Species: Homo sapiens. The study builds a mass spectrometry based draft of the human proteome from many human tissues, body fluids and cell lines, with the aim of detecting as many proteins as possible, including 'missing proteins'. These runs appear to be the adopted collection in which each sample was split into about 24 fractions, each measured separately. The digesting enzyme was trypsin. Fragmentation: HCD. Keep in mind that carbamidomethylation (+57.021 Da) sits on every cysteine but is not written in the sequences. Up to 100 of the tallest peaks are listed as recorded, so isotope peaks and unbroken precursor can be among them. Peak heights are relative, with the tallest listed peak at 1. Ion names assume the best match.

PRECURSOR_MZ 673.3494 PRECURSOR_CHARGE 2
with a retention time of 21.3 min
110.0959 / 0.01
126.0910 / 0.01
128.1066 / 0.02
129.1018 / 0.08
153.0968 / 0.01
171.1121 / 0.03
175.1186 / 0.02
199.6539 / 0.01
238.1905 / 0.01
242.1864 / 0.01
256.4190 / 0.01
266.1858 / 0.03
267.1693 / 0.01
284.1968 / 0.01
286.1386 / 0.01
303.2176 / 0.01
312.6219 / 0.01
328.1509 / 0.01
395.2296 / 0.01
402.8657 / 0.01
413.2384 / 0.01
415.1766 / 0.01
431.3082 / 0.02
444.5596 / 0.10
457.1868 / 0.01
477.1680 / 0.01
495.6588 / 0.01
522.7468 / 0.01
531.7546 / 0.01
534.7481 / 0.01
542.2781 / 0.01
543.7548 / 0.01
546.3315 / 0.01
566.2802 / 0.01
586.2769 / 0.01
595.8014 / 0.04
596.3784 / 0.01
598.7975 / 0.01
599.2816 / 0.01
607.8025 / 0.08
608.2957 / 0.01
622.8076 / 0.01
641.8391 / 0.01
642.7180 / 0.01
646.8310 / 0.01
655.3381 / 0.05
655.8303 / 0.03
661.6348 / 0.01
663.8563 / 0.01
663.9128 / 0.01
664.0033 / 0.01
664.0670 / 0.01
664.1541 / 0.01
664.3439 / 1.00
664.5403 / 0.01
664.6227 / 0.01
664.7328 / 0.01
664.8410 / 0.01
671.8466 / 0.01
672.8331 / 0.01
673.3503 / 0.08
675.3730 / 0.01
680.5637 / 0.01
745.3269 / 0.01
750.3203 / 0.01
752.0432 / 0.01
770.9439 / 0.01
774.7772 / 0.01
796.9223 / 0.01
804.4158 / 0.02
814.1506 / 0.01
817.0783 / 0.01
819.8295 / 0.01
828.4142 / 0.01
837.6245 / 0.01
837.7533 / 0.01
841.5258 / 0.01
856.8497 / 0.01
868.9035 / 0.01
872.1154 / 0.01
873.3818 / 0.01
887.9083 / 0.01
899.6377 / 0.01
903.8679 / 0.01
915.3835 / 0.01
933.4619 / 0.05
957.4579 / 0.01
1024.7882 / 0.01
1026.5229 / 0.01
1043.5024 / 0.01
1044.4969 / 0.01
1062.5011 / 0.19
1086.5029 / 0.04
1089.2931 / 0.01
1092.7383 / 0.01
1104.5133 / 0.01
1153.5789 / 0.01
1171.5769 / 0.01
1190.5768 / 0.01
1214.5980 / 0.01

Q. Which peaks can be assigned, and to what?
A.
- p-H2O^2+, 664.3439
- y8, 1062.5011
- p^2+, 673.3503
- y7, 933.4619
- y9^2+, 595.8014
- b2-H2O, 266.1858
- y6, 804.4158
- y1, 175.1186
- a1, 128.1066
- y3, 431.3082
- b3, 413.2384
- y8-H2O, 1044.4969
- b2, 284.1968
- y5, 675.3730
- y8^2+, 531.7546
- b9, 1171.5769
- b9-H2O, 1153.5789
- y4, 546.3315
- y8-H2O^2+, 522.7468
- b3-H2O, 395.2296
- b2-NH3, 267.1693
- b7, 915.3835
- b4, 542.2781

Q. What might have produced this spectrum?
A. (+42.01)-LKEEEEDKKR
Assignment confidence: 99%

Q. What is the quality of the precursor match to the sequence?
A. That is an error of -3.2 ppm, since the calculated m/z is 673.3515.

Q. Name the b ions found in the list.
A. b2, b3, b4, b7 and b9.